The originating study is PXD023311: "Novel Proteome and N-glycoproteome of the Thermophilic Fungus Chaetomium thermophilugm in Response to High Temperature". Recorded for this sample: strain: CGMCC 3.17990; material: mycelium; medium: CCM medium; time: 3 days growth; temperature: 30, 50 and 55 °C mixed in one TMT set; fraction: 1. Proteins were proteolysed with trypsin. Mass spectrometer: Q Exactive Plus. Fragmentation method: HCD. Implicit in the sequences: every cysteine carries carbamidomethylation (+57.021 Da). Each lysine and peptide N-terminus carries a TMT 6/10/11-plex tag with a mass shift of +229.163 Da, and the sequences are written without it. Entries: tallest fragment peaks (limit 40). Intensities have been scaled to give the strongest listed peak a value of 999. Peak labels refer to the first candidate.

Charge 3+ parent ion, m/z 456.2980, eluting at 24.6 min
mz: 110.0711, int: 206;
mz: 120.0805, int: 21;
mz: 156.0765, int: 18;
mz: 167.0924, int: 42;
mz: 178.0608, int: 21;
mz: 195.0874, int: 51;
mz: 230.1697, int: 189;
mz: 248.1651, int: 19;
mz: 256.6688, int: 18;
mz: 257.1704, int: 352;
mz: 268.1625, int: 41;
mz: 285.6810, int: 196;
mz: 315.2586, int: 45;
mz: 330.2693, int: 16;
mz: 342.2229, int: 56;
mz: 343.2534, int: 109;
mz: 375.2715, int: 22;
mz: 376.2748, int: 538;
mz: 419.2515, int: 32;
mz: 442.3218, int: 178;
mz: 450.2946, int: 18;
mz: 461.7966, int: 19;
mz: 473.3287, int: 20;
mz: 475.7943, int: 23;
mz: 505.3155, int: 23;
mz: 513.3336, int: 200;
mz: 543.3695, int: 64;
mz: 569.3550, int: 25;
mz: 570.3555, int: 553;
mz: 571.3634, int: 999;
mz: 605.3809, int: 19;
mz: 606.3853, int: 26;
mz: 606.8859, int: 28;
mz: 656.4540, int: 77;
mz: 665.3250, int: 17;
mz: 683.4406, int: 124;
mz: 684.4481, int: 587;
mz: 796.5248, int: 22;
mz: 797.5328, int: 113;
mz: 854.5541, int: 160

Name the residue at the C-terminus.
Lysine, K.

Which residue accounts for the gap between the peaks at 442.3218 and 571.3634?
For a gap of 129.0416, the match is glutamate (E), with residue mass 129.0426.

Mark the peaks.
376.2748 [y1 +K] | 513.3336 [y2 +H] | 257.1704 [y2^2] | 570.3555 [y3 +G] | 285.6810 [y3^2] | 683.4406 [y4 +L] | 342.2229 [y4^2] | 796.5248 [y5 +L] | 343.2534 [b1 +I] | 442.3218 [b2 +V] | 571.3634 [b3 +E] | 684.4481 [b4 +L] | 797.5328 [b5 +L] | 854.5541 [b6 +G] | 315.2586 [a1] | 543.3695 [a3] | 656.4540 [a4] | 450.2946 [precursor-18^3] | 167.0924 [int(GH-28)] | 195.0874 [int(GH)] | 110.0711 [H immonium] | 230.1697 [tag ion]

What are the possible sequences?
IVELLGHK 99%